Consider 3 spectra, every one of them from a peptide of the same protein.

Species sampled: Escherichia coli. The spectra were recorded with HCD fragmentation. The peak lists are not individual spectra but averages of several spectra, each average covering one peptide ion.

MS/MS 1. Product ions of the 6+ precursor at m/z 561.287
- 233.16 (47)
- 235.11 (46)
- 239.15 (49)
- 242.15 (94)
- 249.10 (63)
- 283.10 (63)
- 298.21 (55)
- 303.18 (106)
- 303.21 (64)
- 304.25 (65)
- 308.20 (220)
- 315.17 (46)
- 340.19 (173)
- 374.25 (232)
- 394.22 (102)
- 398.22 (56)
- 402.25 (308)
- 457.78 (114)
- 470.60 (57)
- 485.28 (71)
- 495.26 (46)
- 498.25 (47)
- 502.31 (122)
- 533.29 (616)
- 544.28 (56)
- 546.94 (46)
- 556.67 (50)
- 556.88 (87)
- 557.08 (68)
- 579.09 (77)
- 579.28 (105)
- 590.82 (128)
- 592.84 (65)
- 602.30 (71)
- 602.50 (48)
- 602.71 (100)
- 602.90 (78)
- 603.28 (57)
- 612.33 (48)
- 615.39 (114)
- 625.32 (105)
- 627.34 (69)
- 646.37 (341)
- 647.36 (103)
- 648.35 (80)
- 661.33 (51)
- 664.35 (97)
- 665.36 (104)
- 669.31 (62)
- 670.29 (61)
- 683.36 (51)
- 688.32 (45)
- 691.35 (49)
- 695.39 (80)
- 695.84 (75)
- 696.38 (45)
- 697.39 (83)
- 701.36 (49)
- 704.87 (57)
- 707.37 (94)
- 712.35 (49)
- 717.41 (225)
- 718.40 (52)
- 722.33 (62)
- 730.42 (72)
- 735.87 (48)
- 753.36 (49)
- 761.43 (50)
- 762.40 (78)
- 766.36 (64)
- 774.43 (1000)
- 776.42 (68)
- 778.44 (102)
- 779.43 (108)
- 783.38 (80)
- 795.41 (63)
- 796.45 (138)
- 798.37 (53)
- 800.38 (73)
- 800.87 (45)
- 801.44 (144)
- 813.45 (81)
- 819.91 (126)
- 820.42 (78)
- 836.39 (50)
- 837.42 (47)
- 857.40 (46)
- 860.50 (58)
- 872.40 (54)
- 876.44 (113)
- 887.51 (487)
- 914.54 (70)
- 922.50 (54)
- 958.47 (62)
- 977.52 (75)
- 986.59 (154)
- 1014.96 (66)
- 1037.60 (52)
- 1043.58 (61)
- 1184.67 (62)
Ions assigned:
y2: 303.21
y3: 374.25
y4: 502.31
y5: 615.39
y5 2+: 308.20
y6: 730.42
y7: 801.44
y8: 914.54
y8 2+: 457.78
y9: 1043.58
y10 2+: 590.82
y10 3+: 394.22
y11 2+: 648.35
y12 2+: 704.87
y13 2+: 762.40
y14 2+: 819.91
y14 3+: 546.94
y15 2+: 876.44
y16 3+: 627.34
y4-NH3: 485.28
y12-NH3 2+: 696.38
b11-H2O 2+: 669.31
y14 2+ isotope: 820.42
Rank 1: EILVEHYDNIEQKIDDIDHEIADLQAKR (99%)

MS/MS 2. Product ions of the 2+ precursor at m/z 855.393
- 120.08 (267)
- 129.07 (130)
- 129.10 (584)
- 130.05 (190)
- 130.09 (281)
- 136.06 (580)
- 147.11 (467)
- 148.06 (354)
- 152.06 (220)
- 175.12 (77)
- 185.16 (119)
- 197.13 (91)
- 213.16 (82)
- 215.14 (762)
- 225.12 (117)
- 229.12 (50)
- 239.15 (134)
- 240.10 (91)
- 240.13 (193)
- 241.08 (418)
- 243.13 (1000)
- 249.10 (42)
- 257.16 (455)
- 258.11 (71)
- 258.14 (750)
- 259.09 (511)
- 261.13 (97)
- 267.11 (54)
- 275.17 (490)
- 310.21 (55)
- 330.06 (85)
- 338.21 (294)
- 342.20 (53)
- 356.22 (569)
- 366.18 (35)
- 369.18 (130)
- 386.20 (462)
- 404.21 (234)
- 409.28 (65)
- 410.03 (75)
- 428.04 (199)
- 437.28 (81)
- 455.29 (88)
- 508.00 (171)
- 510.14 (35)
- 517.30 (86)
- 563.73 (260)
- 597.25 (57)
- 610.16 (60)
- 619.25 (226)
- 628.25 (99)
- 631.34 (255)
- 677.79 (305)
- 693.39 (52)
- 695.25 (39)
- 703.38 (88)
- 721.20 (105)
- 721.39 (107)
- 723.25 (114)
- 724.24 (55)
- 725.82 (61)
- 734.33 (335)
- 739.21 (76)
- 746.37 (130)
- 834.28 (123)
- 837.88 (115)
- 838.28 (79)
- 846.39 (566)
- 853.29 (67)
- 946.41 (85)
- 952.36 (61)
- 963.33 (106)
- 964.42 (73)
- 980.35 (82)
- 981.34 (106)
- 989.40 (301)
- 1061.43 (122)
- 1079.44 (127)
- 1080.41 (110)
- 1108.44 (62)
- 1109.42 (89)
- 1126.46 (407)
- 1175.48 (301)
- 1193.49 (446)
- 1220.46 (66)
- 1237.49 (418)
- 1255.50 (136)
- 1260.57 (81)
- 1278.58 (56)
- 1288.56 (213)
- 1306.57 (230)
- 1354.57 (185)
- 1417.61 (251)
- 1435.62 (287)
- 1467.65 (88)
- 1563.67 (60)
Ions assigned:
y1: 147.11
y2: 275.17
y3: 404.21
y4: 517.30
y5: 631.34
y6: 746.37
y7: 989.40
y8: 1126.46
y8 2+: 563.73
y9: 1255.50
y9 2+: 628.25
y10: 1354.57
y10 2+: 677.79
y11: 1467.65
y11 2+: 734.33
b2: 243.13
b3: 356.22
b4: 455.29
b6: 721.39
b7: 964.42
b8: 1079.44
b9: 1193.49
b9 2+: 597.25
b10: 1306.57
b11: 1435.62
b12: 1563.67
y1-H2O: 129.10
y1-NH3: 130.09
y2-H2O: 257.16
y2-NH3: 258.14
y3-H2O: 386.20
y8-H2O: 1108.44
y8-NH3: 1109.42
y9-H2O: 1237.49
y9-H2O 2+: 619.25
y11-NH3 2+: 725.82
b2-H2O: 225.12
b3-H2O: 338.21
b4-H2O: 437.28
b6-H2O: 703.38
b7-H2O: 946.41
b8-H2O: 1061.43
b9-H2O: 1175.48
b10-H2O: 1288.56
b11-H2O: 1417.61
a2: 215.14
a6: 693.39
a10: 1278.58
precursor-H2O 2+: 846.39
internal LV-CO: 185.16
internal LV: 213.16
internal VE: 229.12
internal EQ-H2O: 240.10
internal EH-H2O: 249.10
internal EQ: 258.11
internal EH: 267.11
internal LVE: 342.20
internal VEH: 366.18
internal EHY(ph): 510.14
internal HY(ph)DN: 610.16
Rank 1: EILVEHY(ph)DNIEQK (99%)

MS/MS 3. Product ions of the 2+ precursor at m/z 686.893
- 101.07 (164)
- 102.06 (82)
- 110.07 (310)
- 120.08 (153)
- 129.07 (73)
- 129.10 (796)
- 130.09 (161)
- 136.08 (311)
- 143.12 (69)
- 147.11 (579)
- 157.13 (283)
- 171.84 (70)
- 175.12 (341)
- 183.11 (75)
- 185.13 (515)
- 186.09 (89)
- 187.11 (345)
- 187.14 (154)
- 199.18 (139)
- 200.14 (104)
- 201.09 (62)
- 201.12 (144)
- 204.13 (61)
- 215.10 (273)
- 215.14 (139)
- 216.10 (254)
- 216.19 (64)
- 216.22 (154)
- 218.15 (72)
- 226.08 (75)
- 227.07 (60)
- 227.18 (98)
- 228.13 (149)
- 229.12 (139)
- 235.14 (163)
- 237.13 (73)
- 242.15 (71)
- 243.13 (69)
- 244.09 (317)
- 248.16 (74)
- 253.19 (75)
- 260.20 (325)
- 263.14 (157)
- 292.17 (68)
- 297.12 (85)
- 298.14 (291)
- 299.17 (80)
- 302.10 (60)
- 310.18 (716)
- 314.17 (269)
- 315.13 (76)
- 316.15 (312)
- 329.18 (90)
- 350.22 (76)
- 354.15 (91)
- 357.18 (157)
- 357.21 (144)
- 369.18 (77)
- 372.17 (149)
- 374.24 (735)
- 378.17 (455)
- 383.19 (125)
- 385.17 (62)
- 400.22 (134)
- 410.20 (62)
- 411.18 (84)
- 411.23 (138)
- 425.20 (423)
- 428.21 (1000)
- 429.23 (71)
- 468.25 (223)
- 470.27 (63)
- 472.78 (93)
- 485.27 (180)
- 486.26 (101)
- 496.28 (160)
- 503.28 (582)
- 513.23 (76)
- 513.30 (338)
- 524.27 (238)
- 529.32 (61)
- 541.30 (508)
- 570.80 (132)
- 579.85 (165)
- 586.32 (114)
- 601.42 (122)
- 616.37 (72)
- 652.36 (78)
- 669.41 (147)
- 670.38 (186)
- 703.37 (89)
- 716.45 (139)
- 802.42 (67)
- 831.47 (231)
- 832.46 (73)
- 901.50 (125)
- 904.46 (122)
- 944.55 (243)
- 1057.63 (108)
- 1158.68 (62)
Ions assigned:
y1: 147.11
y5: 601.42
y6: 716.45
y7: 831.47
y8: 944.55
y8 2+: 472.78
y9: 1057.63
y9 2+: 529.32
y10: 1158.68
y10 2+: 579.85
b2: 215.10
b3: 316.15
b4: 429.23
y1-H2O: 129.10
y1-NH3: 130.09
b3-H2O: 298.14
b4-H2O: 411.23
a2: 187.11
y7 isotope: 832.46
Rank 1: DVTIIDDGKLRK (99%)

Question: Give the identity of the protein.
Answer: Proline/betaine transporter (proP, P0C0L7).

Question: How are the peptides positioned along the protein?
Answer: DVTIIDDGKLRK (14-25), EILVEHYDNIEQK (461-473), EILVEHYDNIEQKIDDIDHEIADLQAKR (461-488).

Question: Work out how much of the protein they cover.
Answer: 8% of the sequence (40 out of 500 residues).